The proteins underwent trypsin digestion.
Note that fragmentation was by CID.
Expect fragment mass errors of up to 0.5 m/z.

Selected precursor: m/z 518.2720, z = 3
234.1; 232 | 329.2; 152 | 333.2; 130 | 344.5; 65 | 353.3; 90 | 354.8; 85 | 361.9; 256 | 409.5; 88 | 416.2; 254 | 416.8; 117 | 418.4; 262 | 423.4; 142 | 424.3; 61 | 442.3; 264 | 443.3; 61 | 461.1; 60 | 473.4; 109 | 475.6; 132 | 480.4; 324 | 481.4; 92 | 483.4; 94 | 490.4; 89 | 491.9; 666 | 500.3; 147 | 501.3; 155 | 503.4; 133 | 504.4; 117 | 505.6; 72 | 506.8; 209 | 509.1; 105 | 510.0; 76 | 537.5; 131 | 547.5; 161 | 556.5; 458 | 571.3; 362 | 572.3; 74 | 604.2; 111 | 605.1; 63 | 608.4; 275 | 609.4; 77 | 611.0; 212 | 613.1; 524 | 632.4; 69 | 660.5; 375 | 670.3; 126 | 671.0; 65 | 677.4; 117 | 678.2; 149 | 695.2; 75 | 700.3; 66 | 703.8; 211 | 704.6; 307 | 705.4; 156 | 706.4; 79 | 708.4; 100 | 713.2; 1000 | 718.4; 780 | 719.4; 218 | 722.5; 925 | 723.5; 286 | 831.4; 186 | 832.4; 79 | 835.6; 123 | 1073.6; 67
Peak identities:
y_2	234.1
b_4	329.2
y_3	333.2
y_6^2+	361.9
b_8^2+	416.2
y_7^2+	418.4
b_5	442.3
b_5 iso1	443.3
b_9^2+	473.4
y_4	480.4
y_4 iso1	481.4
y_8^2+	491.9
b_10^2+	537.5
y_9-H2O^2+	547.5
y_9^2+	556.5
b_6	571.3
b_6 iso1	572.3
y_5	608.4
y_5 iso1	609.4
b_11^2+	611.0
y_10^2+	613.1
b_12^2+	660.5
y_11^2+	677.4
y_12^2+	713.2
b_7	718.4
b_7 iso1	719.4
y_6	722.5
y_6 iso1	723.5
b_8	831.4
b_8 iso1	832.4
y_7	835.6
b_10	1073.6
Best hit: GAAEIEFLNQFVSK (99%)
Monoisotopic mass: 1551.7933 Da; Precursor mass error: +0.6 ppm; Matched intensity: 72%; Protein: Asparagine--tRNA ligase (asnS, A0A1M6A1A2)